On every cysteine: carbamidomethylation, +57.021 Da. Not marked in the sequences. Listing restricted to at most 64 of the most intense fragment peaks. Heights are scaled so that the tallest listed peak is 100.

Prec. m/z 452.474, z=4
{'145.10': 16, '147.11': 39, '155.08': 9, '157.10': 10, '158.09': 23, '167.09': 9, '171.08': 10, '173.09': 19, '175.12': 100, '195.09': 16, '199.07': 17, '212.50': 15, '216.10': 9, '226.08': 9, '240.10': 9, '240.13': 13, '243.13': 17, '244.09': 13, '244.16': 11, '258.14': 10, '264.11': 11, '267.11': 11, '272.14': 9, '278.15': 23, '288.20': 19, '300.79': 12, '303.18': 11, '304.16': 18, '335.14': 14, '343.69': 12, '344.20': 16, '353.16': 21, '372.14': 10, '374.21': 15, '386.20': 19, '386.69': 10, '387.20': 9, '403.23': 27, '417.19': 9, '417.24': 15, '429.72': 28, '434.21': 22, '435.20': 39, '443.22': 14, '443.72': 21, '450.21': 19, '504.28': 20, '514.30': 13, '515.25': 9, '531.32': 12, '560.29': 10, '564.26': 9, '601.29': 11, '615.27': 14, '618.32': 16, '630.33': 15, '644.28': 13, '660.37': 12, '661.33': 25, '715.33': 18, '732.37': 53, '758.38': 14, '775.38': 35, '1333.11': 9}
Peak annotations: 158.09: y1-NH3 | 167.09: a2 | 175.12: y1 | 195.09: b2 | 264.11: b3-H2O | 303.18: y3 | 335.14: b4-H2O | 353.16: b4 | 374.21: y4 | 450.21: b5 | 630.33: y6 | 758.38: y7
Assignment: GHSAPPGGPGPHQQQAGAR (90%)
Modified residues: none | Calculated mass: 1805.8670 Da | Share of listed intensity explained: 24% | Bond coverage: 8 of 18 | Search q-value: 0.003 | Source protein: Similar to RIKEN cDNA 2010107G23 (Predicted), isoform CRA_a (Fam241b, F7EPJ6) | Protein positions: 37-55 | Species: Rattus norvegicus | Measured neutral mass: 1805.867 Da

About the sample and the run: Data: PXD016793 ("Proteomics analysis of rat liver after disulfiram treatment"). The sample was obtained from Rattus norvegicus. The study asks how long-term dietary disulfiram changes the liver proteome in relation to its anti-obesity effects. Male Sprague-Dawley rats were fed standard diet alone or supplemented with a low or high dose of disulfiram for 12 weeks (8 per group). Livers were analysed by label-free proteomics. Sample conditions: strain: Sprague-Dawley; material: liver; treatment: none (standard diet alone); dose: 0 mg/kg body weight; medium: standard diet; time: 12 weeks. Peptides were generated by digestion with trypsin. Precursors were fragmented using HCD; instrument: Q Exactive.